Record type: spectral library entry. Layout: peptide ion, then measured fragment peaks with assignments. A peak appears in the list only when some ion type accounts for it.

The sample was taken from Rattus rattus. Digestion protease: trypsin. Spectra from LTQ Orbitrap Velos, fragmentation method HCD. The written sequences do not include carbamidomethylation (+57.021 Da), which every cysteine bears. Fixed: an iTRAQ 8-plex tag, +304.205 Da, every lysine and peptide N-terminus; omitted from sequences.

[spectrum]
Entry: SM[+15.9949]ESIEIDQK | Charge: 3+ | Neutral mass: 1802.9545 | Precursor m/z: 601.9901
MZ        intensity ion
=============================
997.4775  244       b6
933.4799  342       b6-CH4SO
868.4382  226       b5
850.4263  127       b5-H2O
840.4423  164       a5
804.4413  185       b5-CH4SO
755.3525  841       b4
737.3413  864       b4-H2O
727.3593  176       a4
694.4015  453       y3
691.3525  559       b4-CH4SO
668.3205  698       b3
640.3213  180       a3
604.3217  420       b3-CH4SO
579.3738  296       y2
562.3475  650       y2-NH3
561.3633  158       y2-H2O
539.2764  508       b2
521.2661  139       b2-H2O
475.2797  233       b2-CH4SO
451.3151  999       y1
392.2417  717       b1
305.2094  324       whole tag
102.0550  436       imm. E
101.0711  129       imm. Q
How sure: 99%

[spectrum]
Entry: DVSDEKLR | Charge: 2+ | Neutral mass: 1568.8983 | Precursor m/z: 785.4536
MZ        intensity ion
=============================
849.5399  110       y4
721.3636  112       b4
519.3059  54        b2
491.3116  50        a2
420.2363  999       b1
332.1061  47        internal SDE
305.2115  98        whole tag
288.2026  97        y2
271.1746  61        y2-NH3
175.1191  542       y1
158.0925  195       y1-NH3
112.0868  68        imm. R-NH3
102.0549  57        imm. E
How sure: 99%